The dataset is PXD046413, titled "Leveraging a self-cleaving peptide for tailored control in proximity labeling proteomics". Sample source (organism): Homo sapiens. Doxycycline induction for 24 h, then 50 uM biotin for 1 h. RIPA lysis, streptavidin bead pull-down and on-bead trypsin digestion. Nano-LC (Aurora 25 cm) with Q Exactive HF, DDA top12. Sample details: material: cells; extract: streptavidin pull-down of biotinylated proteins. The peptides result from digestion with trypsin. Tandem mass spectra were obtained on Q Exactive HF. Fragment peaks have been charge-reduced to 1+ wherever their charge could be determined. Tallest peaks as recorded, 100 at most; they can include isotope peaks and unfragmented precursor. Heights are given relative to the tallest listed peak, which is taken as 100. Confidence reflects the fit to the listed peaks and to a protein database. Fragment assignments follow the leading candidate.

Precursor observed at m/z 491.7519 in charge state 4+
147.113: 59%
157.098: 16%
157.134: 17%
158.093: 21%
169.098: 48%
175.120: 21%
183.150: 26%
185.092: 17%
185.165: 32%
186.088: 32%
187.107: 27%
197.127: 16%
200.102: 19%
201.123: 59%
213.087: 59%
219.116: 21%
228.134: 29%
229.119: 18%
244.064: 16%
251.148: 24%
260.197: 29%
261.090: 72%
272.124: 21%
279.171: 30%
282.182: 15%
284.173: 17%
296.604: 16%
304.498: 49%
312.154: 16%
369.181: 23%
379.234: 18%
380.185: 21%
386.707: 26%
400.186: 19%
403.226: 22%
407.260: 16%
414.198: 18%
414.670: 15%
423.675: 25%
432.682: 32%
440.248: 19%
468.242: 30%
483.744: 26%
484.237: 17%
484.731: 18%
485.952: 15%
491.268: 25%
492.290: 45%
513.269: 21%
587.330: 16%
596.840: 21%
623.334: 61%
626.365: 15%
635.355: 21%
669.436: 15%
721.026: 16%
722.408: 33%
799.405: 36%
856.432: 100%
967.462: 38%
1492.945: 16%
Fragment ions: 147.11 y1, 260.20 y2, 587.33 y4, 799.41 y6, 856.43 y7, 513.27 b5, 967.46 y8-NH3, 483.74 y8-H2O++, 484.24 y8-NH3++, 187.11 a2, 272.12 DVG internal, 312.15 PDV internal, 414.20 DINA internal, 468.24 PDVGV internal
Peptide: VDINAPDVGVQGPDW(+3.99)HLK
Confidence: 40%
Alternative assignments: none close
Measured neutral mass: 1962.978 Da